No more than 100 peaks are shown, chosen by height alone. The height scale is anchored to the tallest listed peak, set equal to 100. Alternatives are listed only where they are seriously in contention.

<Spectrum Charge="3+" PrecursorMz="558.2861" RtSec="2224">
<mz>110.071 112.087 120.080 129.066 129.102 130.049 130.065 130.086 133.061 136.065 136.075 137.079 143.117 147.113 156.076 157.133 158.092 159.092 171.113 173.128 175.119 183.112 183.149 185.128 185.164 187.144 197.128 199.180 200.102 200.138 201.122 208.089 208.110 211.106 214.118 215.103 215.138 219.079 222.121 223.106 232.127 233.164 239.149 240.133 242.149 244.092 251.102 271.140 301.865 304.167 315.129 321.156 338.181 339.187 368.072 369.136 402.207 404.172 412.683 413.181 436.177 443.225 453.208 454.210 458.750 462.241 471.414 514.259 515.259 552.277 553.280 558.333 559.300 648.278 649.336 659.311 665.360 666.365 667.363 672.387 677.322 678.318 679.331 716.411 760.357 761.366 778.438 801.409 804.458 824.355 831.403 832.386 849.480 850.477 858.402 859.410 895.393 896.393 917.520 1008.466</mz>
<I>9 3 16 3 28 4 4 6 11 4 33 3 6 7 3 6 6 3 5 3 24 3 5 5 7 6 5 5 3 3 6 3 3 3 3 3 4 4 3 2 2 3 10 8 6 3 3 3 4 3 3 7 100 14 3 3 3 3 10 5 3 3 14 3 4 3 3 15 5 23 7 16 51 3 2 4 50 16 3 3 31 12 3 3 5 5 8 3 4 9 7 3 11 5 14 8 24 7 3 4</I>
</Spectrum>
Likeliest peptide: KANEAYM(+15.99)ALLVDYR
Assignment confidence: 99%
Also possible: none
PTMs: oxidation on M7
Error: +4.4 ppm
Intensity explained: 57%
Backbone bonds with an ion: 11 of 13
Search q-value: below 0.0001
Order taken from the database: K1-A2, N3-E4
Peaks accounted for: 112.087 -> Imm-R-NH3; 136.075 -> Imm-Y; 137.079 -> Imm-Y isotope; 157.133 -> int(AL-CO); 158.092 -> y_1-NH3; 175.119 -> y_1; 183.112 -> b_2-NH3; 185.128 -> int(AL); 200.138 -> b_2; 215.103 -> int(VD); 219.079 -> int(M(+15.99)A); 244.092 -> int(NE); 315.129 -> int(ANE); 321.156 -> y_2-NH3; 338.181 -> y_2; 339.187 -> y_2 isotope; 404.172 -> b_7-NH3(2+); 412.683 -> b_7(2+); 413.181 -> b_7(2+) isotope; 436.177 -> y_3-NH3; 443.225 -> b_4; 453.208 -> y_3; 454.210 -> y_3 isotope; 514.259 -> b_5; 515.259 -> b_5 isotope; 552.277 -> y_4; 553.280 -> y_4 isotope; 659.311 -> b_6-H2O; 665.360 -> y_5; 666.365 -> y_5 isotope; 667.363 -> y_5 2nd isotope; 677.322 -> b_6; 760.357 -> b_7-CH4SO; 778.438 -> y_6; 824.355 -> b_7; 849.480 -> y_7; 850.477 -> y_7 isotope; 895.393 -> b_8; 896.393 -> b_8 isotope; 1008.466 -> b_9

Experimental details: Digestion: trypsin. Peptides were fragmented with HCD and the spectra were recorded on Q Exactive.